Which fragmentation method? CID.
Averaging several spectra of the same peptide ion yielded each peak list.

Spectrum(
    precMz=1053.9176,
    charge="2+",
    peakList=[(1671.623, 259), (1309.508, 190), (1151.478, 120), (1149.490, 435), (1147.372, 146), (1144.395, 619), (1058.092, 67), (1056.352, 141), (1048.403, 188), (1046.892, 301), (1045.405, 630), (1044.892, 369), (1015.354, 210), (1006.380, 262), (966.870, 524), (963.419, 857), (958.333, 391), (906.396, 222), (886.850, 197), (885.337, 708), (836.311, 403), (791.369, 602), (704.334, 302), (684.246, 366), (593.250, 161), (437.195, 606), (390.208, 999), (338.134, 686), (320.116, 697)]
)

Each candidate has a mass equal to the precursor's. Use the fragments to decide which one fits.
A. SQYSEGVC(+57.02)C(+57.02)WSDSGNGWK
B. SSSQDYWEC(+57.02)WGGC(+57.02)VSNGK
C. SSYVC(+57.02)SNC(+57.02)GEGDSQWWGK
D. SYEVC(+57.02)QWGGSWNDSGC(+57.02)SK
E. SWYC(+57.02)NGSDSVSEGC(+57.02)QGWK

C, namely SSYVC(+57.02)SNC(+57.02)GEGDSQWWGK. b and y ions matched to peaks: 1 for A, 1 for B, 15 for C, 0 for D and 2 for E.

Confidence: very high, 99%
Annotation: y3 390.208; y5 704.334; y6 791.369; y7 906.396; y8 963.419; y10 1149.490; y11 1309.508; y15++ 885.337; y16++ 966.870; b3 338.134; b4 437.195; b6 684.246; b8 958.333; b9 1015.354; b10 1144.395; b3-H2O 320.116; precursor-H2O++ 1044.892; precursor-NH3++ 1045.405